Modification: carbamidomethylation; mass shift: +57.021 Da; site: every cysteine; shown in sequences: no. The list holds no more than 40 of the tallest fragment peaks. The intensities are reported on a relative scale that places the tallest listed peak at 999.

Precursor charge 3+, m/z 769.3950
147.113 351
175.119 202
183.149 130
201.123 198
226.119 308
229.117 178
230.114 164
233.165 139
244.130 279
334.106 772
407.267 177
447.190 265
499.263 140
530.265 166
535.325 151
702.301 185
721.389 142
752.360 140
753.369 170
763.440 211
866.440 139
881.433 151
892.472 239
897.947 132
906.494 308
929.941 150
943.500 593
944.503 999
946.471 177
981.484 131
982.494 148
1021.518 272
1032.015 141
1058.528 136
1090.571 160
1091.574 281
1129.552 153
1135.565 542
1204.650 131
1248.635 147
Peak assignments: {"y1": 147.113, "b2-H2O": 226.119, "b2": 244.130, "y3": 407.267, "y4": 535.325, "b6": 702.301, "y6": 763.440, "b8-CH4SO": 881.433, "y7": 892.472, "y8": 1021.518, "y17^2": 1032.015, "b9": 1058.528, "y9": 1135.565, "y10": 1248.635}
Sequence: KDPDM(ox)VKDIINEEEVQFLK, 99%
PTMs: oxidation on M5
Formula: C101H164N24O35S
Precursor mass error: +5.2 ppm
Explained intensity: 34%
Backbone bonds with an ion: 10 of 18
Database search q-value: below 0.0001
Protein: Alanine--tRNA ligase, cytoplasmic (Aars1, P50475)
Location: 366-384
Species: Rattus norvegicus

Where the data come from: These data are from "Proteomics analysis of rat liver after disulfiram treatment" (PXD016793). Sampled organism(s): Rattus norvegicus. The sample: strain: Sprague-Dawley; material: liver; treatment: none (standard diet alone); dose: 0 mg/kg body weight; medium: standard diet; time: 12 weeks. Proteins were proteolysed with trypsin. Precursors were fragmented using HCD; instrument: Q Exactive.